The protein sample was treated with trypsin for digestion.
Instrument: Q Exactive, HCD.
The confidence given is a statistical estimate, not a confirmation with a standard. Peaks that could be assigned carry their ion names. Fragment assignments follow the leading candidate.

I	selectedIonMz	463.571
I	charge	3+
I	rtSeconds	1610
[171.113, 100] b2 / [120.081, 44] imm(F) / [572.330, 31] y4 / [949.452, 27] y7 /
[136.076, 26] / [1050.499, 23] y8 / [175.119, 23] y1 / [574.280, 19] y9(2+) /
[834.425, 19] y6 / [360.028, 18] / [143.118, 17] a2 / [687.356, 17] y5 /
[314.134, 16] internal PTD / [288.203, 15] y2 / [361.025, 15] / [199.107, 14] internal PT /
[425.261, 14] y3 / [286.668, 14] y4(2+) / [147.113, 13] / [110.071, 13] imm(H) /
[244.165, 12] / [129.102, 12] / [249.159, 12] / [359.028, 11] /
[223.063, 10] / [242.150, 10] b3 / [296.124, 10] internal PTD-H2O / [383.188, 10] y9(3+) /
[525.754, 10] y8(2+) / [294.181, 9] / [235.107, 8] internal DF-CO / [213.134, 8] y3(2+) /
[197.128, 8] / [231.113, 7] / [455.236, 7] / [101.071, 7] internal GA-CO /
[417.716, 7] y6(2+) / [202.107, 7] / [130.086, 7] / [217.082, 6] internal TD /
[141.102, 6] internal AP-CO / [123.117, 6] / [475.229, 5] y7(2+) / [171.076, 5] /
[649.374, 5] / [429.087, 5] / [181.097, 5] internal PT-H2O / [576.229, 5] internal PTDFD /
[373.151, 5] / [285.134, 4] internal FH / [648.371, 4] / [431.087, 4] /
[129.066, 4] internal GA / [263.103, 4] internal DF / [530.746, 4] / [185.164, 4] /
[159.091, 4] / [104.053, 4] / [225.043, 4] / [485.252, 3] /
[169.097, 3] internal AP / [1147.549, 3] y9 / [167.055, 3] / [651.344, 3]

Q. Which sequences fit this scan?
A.
* LGAPTDFDFHIR 99%